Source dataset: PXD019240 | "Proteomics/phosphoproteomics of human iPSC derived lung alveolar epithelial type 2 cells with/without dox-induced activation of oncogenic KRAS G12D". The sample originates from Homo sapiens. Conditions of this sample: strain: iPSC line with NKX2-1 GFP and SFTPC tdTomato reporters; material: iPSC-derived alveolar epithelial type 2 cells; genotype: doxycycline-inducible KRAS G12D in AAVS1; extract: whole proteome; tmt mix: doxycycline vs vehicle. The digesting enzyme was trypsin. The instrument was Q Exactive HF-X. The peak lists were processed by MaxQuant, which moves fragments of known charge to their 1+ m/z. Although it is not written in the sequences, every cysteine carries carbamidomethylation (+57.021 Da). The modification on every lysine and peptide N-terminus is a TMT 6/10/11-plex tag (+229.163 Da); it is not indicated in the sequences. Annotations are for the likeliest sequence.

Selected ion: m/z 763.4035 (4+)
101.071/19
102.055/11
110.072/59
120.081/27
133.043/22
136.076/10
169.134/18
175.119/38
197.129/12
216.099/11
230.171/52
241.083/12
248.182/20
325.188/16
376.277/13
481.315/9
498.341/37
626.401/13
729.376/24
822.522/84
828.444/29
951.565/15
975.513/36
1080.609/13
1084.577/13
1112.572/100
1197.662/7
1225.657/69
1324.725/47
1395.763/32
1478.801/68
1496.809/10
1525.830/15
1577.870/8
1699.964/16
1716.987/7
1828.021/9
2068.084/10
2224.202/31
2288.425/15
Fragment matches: 175.12 = y1, 498.34 = y4, 626.40 = y5, 822.52 = y7, 951.57 = y8, 1080.61 = y9, 729.38 = b5, 828.44 = b6, 975.51 = b7, 1112.57 = b8, 1225.66 = b9, 1324.73 = b10, 1395.76 = b11, 1496.81 = b12, 481.32 = y4-17, 1478.80 = b12-18, 1577.87 = b13-18, 1084.58 = a8, 1197.66 = a9, 169.13 = int(PV-28), 197.13 = int(PV), 216.10 = int(SQ), 325.19 = int(PVQ), 101.07 = Imm-Q, 102.06 = Imm-E, 110.07 = Imm-H, 120.08 = Imm-F, 133.04 = Imm-C(cam), 230.17 = cleaved tag
Possible sequences: {"AAENNVFHLVATVCSQEEPVQPLLR": "99%"}
Chemical formula: C131[13C]4H217N36[15N]O41S; Calculated mass: 3049.5858 Da; Error: -0.3 ppm; Backbone bonds with an ion: 14 of 24; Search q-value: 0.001; Source protein: Probable RNA polymerase II nuclear localization protein SLC7A6OS (SLC7A6OS, Q96CW6); Measured neutral mass: 3049.585 Da; Order not shown by the fragments: A1-N5, V13-Q16, P19-V20, P22-L24